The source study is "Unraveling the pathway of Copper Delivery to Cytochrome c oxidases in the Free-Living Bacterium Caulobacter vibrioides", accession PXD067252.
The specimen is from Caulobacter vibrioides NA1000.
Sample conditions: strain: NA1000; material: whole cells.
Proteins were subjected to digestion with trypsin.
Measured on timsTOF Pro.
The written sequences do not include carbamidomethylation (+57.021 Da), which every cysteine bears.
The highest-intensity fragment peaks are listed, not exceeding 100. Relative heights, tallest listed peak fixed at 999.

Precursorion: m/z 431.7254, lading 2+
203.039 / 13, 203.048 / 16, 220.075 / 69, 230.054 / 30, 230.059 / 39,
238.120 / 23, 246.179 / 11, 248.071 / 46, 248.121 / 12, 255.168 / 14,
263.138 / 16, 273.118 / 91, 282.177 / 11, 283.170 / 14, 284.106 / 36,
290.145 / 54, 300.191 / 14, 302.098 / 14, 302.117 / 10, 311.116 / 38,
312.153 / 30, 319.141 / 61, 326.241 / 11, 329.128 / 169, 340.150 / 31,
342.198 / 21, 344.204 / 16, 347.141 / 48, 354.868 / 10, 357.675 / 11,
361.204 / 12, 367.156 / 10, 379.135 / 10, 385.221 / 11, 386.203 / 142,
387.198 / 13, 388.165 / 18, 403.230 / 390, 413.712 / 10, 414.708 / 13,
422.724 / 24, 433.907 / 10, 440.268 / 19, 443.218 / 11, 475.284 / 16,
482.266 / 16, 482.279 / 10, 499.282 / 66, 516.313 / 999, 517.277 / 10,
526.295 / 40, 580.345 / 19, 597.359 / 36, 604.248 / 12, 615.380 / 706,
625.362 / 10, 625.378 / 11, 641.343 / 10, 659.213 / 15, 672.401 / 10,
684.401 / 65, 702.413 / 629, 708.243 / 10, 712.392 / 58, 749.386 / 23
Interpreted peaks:
* 290.145 = y2
* 403.230 = y3
* 516.313 = y4
* 615.380 = y5
* 702.413 = y6
* 248.071 = b2
* 347.141 = b3
* 273.118 = y2-NH3
* 385.221 = y3-H2O
* 386.203 = y3-NH3
* 499.282 = y4-NH3
* 684.401 = y6-H2O
* 230.059 = b2-H2O
* 329.128 = b3-H2O
* 220.075 = a2
* 319.141 = a3
* 422.724 = precursor-H2O 2+
* 300.191 = internal SVL
* 326.241 = internal VLL
Best hit: CSVLLDR
Assignment confidence: high, 99%
Monoisotopic mass: 861.4378 Da
Matched intensity: 82%
Bonds covered: 5 of 6
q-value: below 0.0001
Protein: OmpH-like outer membrane protein (CCNA_01991, A0A0H3C992)
Neutral mass: 861.436 Da
Order not fixed by the main ion series: D6-R7